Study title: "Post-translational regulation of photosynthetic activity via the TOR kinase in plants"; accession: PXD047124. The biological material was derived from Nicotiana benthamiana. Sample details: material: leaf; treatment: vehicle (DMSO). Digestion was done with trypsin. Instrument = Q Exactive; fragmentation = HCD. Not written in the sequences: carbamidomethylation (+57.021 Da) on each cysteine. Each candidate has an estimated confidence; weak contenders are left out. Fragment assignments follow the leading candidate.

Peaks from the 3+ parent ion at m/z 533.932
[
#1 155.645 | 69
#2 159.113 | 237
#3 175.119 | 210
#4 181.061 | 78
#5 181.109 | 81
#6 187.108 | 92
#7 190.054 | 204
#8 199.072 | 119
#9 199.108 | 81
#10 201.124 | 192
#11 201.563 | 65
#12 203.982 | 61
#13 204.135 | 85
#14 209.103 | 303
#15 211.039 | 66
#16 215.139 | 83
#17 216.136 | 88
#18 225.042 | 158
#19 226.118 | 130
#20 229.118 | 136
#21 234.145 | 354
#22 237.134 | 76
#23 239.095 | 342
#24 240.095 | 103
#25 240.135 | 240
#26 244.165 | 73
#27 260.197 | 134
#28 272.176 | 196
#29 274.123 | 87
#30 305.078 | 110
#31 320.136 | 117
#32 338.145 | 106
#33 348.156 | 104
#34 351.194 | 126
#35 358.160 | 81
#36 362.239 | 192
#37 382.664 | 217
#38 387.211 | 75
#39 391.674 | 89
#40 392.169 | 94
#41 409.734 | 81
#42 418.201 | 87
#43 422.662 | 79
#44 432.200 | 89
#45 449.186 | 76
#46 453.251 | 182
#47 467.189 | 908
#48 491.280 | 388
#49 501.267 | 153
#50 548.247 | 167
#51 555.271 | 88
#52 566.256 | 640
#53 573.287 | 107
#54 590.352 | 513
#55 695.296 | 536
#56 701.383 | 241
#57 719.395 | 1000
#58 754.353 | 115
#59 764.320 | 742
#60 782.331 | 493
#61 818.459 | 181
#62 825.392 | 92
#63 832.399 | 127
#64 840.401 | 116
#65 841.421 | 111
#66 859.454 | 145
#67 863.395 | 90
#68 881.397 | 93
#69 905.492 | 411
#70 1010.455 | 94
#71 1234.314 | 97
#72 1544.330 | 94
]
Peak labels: 234.145 is y2, 362.239 is y3, 491.280 is y4, 590.352 is y5, 719.395 is y6, 818.459 is y7, 409.734 is y7 2+, 905.492 is y8, 453.251 is y8 2+, 209.103 is b2, 338.145 is b3, 467.189 is b4, 566.256 is b5, 695.296 is b6, 348.156 is b6 2+, 782.331 is b7, 391.674 is b7 2+, 881.397 is b8, 1010.455 is b9, 216.136 is y2-H2O, 701.383 is y6-H2O, 351.194 is y6-H2O 2+, 320.136 is b3-H2O, 548.247 is b5-H2O, 764.320 is b7-H2O, 382.664 is b7-H2O 2+, 863.395 is b8-H2O, 432.200 is b8-H2O 2+, 181.109 is a2, 159.113 is int. SV-CO, 187.108 is int. SV, 201.124 is int. EV-CO, 229.118 is int. EV, 358.160 is int. EEV
Sequence: HAEEVESVEVEKSK [near certain]
Mods: none | Molecular formula: C67H110N18O27 | Calculated monoisotopic mass: 1598.7788 Da | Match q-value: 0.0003 | Residues the ladder does not order: H1-A2, S13-K14